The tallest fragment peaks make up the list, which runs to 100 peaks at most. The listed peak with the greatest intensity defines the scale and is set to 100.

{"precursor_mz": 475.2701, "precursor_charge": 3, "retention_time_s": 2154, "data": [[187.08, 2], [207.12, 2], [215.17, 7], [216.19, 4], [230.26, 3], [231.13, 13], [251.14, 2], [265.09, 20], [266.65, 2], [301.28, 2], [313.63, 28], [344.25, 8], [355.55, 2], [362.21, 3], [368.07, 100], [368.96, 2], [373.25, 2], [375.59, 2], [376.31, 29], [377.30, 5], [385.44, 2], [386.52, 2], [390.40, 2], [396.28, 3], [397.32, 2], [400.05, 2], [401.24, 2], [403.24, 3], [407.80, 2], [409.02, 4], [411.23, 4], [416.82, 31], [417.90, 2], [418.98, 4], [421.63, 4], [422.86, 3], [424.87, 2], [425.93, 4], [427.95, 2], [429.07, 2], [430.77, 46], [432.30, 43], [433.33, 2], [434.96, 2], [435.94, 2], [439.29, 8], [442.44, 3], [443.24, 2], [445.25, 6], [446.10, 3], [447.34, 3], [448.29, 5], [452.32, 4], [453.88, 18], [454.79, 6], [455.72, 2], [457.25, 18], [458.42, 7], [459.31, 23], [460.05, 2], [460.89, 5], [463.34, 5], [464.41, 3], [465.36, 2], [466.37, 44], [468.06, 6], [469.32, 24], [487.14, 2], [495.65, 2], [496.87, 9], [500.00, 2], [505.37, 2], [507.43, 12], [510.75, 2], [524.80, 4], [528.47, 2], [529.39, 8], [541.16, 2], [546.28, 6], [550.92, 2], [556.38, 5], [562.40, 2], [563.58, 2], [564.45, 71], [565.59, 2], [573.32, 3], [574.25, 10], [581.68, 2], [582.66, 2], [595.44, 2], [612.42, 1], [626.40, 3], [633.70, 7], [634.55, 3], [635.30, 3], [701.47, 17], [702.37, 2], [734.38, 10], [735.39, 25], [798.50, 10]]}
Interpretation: [TMT6plex]-AMPPPHGMK[TMT6plex] (confidence 0.99)
Elemental formula: C58[13C]8H108N14[15N]2O14S2
Share of listed intensity explained: 40%
Bonds covered: 8 of 8
Taxon: Homo sapiens
Stretches of unproven order: none
Marked peaks: 376.31 (y1), 507.43 (y2), 564.45 (y3), 701.47 (y4), 798.50 (y5), 496.87 (y7++), 562.40 (y8++), 301.28 (b1), 432.30 (b2), 529.39 (b3), 626.40 (b4), 313.63 (b4++), 430.77 (b6++), 459.31 (b7++), 469.32 (precursor-H2O+++), 377.30 (y1 13C), 433.33 (b2 13C), 565.59 (y3 13C), 702.37 (y4 13C)

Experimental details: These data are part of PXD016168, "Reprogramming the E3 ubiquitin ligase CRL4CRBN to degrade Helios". organism=Homo sapiens. Conditions of this sample: run type: fraction series; strain: Jurkat; material: cells; health: T-cell acute lymphoblastic leukemia cell line; time: 4 hours; tmt channels: vehicle (DMSO) x3, ALV1 1 µM, ALV2 1 µM; fraction: 18. Proteins were proteolysed with trypsin. Measured on Orbitrap Fusion Lumos (CID). Fragment tolerance: 0.5 m/z.